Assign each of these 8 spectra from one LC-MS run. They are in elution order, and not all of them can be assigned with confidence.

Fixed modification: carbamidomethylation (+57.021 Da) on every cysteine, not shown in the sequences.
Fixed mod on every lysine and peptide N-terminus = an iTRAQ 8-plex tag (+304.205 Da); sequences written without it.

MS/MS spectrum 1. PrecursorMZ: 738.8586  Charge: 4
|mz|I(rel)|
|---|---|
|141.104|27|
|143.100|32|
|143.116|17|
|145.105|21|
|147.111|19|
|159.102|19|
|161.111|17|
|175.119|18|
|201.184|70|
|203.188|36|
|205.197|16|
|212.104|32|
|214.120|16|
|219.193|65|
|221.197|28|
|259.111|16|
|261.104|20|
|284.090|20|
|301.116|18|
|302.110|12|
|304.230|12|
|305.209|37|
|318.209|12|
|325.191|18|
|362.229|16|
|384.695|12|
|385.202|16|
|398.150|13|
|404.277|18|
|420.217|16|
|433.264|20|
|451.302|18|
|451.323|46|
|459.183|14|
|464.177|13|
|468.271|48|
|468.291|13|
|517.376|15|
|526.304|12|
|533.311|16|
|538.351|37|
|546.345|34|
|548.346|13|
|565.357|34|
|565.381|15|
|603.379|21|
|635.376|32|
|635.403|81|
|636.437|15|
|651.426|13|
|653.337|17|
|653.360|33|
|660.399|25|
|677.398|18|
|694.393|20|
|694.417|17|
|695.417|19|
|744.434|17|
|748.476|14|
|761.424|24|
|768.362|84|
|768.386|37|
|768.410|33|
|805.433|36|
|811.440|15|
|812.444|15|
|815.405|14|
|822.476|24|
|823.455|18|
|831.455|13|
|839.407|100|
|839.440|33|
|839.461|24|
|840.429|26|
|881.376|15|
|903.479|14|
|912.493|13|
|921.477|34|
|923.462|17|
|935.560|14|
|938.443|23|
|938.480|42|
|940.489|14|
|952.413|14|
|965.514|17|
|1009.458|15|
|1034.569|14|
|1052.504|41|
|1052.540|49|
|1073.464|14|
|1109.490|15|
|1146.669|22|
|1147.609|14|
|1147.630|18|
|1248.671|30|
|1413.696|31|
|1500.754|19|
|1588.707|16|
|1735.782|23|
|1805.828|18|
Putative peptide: no confident match
Measured neutral mass: 2951.405 Da

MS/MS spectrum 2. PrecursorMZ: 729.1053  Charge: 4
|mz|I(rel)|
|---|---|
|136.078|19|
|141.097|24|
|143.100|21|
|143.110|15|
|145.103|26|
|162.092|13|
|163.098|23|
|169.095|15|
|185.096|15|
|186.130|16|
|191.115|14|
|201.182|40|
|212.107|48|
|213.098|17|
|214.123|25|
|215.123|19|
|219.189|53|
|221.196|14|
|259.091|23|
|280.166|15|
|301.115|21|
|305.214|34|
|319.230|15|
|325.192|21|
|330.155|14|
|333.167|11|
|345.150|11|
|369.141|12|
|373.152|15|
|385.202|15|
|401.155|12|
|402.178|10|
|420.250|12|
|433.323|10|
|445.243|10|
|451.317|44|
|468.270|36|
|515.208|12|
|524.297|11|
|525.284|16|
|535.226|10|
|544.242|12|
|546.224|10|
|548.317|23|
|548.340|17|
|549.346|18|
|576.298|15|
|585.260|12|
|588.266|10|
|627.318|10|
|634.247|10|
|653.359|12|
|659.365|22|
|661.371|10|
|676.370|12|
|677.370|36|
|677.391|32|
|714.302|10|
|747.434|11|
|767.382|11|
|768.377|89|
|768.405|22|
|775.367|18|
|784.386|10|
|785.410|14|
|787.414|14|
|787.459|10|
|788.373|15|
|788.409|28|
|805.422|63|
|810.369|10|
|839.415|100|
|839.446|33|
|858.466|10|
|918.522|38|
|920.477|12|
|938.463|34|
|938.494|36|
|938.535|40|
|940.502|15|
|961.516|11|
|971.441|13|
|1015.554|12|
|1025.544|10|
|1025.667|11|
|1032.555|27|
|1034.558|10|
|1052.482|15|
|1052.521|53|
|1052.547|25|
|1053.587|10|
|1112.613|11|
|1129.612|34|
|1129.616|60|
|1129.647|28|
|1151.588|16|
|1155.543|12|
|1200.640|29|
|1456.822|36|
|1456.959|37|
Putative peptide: YGQDAVNVGDEGGFAPNIQEN[Ammonia-loss]K [0.75] or other [0.25]
Measured neutral mass: 2912.392 Da
Matched peaks:
136.078 → Imm-Y
301.115 → internal GQD
451.317 → y_1
468.270 → b_1
525.284 → b_2
548.340 → y_2
653.359 → b_3
659.365 → y_3-H2O
677.370 → y_3
768.377 → b_4
787.414 → y_4-H2O
788.409 → y_4-NH3
805.422 → y_4
839.415 → b_5
918.522 → y_5
920.477 → b_6-H2O
938.494 → b_6
1015.554 → y_6-NH3
1032.555 → y_6
1052.521 → b_7
1129.616 → y_7
1151.588 → b_8
1200.640 → y_8

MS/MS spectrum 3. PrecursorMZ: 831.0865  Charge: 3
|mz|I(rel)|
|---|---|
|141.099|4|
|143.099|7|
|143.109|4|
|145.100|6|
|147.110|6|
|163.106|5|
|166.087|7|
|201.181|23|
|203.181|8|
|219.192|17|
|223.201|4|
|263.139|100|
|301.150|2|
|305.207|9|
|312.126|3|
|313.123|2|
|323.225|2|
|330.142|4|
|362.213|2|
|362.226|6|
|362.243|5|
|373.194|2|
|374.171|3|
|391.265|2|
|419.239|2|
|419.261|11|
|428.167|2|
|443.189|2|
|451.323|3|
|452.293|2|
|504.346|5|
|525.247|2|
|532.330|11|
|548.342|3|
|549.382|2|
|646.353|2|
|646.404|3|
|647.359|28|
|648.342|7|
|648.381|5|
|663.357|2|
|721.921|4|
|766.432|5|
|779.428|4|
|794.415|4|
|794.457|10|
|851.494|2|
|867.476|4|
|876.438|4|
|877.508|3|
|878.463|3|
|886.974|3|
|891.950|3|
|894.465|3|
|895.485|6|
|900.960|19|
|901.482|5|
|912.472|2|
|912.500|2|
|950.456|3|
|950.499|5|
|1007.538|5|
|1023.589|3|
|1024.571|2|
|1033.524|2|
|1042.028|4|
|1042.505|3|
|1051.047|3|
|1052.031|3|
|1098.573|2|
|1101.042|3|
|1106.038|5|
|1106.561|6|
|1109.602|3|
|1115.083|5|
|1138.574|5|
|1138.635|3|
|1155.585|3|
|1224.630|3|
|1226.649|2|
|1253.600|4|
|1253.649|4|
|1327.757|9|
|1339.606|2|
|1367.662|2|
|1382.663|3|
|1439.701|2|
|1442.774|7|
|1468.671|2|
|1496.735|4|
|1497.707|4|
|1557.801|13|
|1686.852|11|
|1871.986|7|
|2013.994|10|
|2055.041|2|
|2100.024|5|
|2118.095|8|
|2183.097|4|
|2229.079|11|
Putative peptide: GGLDFTKDDENVNSQPF [0.99]
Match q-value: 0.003
Measured neutral mass: 2490.238 Da
Matched peaks:
166.087 → y_1
263.139 → y_2
301.150 → internal VNS
330.142 → internal NSQ
374.171 → y_3-NH3
391.265 → a_2
419.261 → b_2
504.346 → a_3
532.330 → b_3
647.359 → b_4
663.357 → internal KDD
721.921 → b_8^2
779.428 → b_9^2
891.950 → b_11-H2O^2
895.485 → b_6
900.960 → b_11^2
950.499 → b_12^2
1007.538 → b_13^2
1042.028 → b_14-H2O^2
1042.505 → b_14-NH3^2
1051.047 → b_14^2
1106.561 → b_15-NH3^2
1115.083 → b_15^2
1327.757 → b_7
1686.852 → b_10
2013.994 → b_13

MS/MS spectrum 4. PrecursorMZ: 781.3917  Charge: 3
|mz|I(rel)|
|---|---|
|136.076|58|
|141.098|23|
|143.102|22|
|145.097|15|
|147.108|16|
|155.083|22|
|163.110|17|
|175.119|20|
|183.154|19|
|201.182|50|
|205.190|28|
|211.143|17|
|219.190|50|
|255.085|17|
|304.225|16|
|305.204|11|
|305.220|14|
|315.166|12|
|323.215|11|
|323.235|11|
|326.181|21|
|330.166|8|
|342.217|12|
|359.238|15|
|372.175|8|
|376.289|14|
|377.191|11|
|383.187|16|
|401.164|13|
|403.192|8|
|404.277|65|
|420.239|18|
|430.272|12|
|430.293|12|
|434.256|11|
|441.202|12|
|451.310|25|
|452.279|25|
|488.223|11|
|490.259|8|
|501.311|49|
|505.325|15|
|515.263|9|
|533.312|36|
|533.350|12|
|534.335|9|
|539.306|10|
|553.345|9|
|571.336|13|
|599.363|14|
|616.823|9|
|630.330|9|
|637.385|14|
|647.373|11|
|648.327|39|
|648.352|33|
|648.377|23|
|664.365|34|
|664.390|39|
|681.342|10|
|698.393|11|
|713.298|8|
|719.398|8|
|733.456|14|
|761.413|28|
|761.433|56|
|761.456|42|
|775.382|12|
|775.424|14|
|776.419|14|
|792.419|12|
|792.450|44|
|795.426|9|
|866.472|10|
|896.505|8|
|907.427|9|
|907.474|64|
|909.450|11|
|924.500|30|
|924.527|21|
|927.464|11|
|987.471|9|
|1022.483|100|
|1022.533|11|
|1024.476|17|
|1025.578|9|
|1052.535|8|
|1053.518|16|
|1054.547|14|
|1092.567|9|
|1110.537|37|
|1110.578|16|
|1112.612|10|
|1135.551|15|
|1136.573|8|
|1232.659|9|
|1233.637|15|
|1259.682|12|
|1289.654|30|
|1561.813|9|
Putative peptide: VEN[Deamidated]LYEGPLDDQYAAAIR [0.98]
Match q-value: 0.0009
Measured neutral mass: 2341.153 Da
Matched peaks:
136.076 → Imm-Y
175.119 → y_1
342.217 → y_3-NH3
359.238 → y_3
376.289 → a_1
404.277 → b_1
430.272 → y_4
441.202 → internal PLDD
501.311 → y_5
505.325 → a_2
616.823 → y_11^2
630.330 → b_3-H2O
648.352 → b_3
664.390 → y_6
761.433 → b_4
775.382 → parent-H2O^3
775.424 → y_7-NH3
792.450 → y_7
896.505 → a_5
907.474 → y_8
924.500 → b_5
1022.483 → y_9
1092.567 → b_7-H2O
1110.578 → b_7
1289.654 → y_12

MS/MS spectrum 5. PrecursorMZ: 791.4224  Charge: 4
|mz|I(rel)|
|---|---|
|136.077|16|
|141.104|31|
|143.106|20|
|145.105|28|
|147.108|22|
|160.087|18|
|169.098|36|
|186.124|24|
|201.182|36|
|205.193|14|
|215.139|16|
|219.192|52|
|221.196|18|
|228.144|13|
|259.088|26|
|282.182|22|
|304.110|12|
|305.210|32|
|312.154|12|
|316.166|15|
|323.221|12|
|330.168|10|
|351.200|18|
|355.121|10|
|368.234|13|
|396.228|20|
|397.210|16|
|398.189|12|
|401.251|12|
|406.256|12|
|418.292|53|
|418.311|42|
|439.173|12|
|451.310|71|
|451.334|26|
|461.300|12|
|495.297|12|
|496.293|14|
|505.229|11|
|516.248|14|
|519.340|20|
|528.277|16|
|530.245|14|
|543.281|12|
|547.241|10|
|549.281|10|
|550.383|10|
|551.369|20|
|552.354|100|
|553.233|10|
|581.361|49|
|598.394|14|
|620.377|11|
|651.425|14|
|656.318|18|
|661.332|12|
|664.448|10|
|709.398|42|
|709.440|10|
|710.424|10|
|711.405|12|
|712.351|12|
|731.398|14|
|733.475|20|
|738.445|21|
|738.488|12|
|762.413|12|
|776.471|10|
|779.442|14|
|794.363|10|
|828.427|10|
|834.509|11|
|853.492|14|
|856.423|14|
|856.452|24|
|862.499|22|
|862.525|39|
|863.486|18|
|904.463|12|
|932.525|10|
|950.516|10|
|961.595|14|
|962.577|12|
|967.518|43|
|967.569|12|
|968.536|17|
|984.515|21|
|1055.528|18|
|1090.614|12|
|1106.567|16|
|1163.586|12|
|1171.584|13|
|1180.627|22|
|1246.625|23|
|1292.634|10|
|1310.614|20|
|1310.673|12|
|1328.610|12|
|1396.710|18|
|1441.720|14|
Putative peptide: LYQM[Oxidation]QAN[Deamidated]GTLLFPAINVNDSVTK [0.90]
Measured neutral mass: 3161.660 Da
Matched peaks:
136.077 → Imm-Y
305.210 → intact tag
418.292 → b_1
451.310 → y_1
552.354 → y_2
581.361 → b_2
651.425 → y_3
709.398 → b_3
731.398 → y_11^2
853.492 → y_5
856.452 → b_4
950.516 → y_6-NH3
967.518 → y_6
968.536 → y_15^2
984.515 → b_5
1055.528 → b_6
1106.567 → b_7-CH4SO
1163.586 → b_8-CH4SO
1180.627 → y_8
1310.614 → b_9-H2O
1328.610 → b_9
1441.720 → b_10

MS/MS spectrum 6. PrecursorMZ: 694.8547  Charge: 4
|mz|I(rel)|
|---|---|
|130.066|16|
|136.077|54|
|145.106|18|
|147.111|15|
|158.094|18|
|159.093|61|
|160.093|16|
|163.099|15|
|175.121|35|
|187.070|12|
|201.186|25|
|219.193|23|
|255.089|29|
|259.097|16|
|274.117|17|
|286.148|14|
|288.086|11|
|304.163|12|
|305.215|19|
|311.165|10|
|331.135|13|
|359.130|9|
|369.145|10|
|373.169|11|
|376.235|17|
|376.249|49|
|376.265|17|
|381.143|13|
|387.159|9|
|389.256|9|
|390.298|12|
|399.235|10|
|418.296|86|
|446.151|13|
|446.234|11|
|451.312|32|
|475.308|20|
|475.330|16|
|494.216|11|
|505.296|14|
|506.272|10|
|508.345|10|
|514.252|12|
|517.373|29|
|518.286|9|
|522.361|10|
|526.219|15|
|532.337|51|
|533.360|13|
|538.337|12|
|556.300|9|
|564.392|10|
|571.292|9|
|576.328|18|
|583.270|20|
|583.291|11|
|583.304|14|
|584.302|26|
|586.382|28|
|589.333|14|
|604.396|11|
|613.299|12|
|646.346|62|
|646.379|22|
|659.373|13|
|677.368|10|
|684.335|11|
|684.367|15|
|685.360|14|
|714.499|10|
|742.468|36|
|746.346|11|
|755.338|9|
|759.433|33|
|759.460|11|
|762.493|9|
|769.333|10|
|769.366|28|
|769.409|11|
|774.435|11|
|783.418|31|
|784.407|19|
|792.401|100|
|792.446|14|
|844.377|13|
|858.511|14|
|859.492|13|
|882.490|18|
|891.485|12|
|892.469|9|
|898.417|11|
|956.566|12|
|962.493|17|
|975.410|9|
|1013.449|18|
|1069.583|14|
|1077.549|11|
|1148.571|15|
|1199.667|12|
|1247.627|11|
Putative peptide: AEATDVAN[Deamidated]AVLDGSDAIVLGAETLR [0.98]
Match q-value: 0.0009
Measured neutral mass: 2775.390 Da
Matched peaks:
158.094 → y_1-NH3
175.121 → y_1
373.169 → internal LDGS
376.249 → b_1
389.256 → y_3
505.296 → b_2
518.286 → y_4
576.328 → b_3
589.333 → y_5
646.346 → y_6
659.373 → b_4-H2O
677.368 → b_4
759.433 → y_7
792.401 → b_5
858.511 → y_8
891.485 → b_6
962.493 → b_7
1077.549 → b_8
1148.571 → b_9
1247.627 → b_10

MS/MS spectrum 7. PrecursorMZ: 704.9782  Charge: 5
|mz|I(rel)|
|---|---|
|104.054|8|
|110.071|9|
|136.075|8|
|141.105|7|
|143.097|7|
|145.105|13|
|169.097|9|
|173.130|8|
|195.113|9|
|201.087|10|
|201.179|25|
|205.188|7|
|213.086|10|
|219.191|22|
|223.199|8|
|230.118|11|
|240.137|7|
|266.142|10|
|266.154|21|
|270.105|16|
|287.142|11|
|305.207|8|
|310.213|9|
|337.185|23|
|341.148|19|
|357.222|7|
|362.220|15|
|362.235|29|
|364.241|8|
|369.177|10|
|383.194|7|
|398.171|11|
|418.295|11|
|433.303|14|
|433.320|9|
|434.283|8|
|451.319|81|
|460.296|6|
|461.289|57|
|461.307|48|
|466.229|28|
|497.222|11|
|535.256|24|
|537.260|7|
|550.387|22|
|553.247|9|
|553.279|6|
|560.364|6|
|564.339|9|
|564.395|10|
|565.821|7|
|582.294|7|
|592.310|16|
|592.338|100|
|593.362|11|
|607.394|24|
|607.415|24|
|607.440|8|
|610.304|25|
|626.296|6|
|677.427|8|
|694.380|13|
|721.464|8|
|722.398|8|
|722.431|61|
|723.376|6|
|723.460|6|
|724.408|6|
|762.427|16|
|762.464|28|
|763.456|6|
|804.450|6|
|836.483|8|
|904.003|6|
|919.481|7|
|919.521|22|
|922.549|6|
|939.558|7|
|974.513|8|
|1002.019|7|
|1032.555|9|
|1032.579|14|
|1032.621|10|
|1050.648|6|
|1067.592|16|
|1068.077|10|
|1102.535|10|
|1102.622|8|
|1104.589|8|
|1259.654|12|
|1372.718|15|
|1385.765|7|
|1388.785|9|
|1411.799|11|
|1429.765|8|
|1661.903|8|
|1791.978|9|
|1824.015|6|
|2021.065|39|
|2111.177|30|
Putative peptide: GVMLGPDQPVILHMLDIPPAAESLN[Deamidated]GVK [0.90]
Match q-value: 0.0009
Measured neutral mass: 3519.855 Da
Matched peaks:
104.054 → Imm-M
110.071 → Imm-H
310.213 → internal PVI
337.185 → internal PPAA
341.148 → internal PDQ
362.235 → b_1
369.177 → internal PAAE
383.194 → internal LGPD
433.303 → a_2
451.319 → y_1
461.307 → b_2
466.229 → internal PPAAE
550.387 → y_2
564.339 → a_3
592.338 → b_3
607.415 → y_3
694.380 → y_11^2
722.431 → y_4
922.549 → y_6
974.513 → b_7
1067.592 → b_17^2
1411.799 → b_11
1661.903 → b_13
2021.065 → b_16

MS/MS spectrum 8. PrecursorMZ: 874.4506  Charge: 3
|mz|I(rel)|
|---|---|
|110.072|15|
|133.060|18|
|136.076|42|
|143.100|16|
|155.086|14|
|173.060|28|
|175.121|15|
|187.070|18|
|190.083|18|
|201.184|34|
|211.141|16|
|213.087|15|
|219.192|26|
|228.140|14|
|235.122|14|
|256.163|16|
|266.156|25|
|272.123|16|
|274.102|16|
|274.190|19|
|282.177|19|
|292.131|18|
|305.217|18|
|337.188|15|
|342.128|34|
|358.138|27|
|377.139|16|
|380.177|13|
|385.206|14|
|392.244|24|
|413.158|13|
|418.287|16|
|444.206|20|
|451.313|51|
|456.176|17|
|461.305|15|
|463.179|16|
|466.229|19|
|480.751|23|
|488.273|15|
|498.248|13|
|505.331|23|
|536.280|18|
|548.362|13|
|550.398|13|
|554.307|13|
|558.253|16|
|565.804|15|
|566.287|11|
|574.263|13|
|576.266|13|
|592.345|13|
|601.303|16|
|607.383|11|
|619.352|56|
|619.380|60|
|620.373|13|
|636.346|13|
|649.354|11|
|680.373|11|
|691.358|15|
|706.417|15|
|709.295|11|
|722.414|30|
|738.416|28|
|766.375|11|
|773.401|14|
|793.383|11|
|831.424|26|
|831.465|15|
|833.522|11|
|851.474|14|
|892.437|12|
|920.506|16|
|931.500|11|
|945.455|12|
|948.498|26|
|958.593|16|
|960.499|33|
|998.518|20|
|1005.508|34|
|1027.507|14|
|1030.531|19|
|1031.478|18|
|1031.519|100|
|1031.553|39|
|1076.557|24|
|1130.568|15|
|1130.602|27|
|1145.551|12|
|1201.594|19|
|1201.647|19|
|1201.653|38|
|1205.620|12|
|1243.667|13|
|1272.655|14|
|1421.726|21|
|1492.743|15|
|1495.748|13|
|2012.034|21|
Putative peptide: SINPDEAVAYGAAVQAAILSGEGN [0.99]
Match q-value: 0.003
Measured neutral mass: 2620.330 Da
Matched peaks:
133.060 → y_1
136.076 → Imm-Y
190.083 → y_2
292.131 → internal AYG
342.128 → internal PDE
358.138 → y_4-H2O
392.244 → b_1
456.176 → internal NPDE
463.179 → y_5
505.331 → b_2
558.253 → y_6-H2O
576.266 → y_6
619.380 → b_3
831.424 → y_9
831.465 → b_5
960.499 → b_6
1031.519 → b_7
1130.602 → b_8
1201.647 → b_9
1421.726 → b_11
1492.743 → b_12

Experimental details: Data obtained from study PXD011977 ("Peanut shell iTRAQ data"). Species sampled: Arachis hypogaea. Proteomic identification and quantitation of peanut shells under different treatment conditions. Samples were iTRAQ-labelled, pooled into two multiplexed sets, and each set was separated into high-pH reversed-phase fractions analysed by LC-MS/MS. Sample conditions: run type: fraction series; material: shell; extract: high-pH reversed-phase peptide fraction; itraq channels: mixed treatment conditions. The peptides result from digestion with trypsin. Instrument of acquisition: TripleTOF 5600.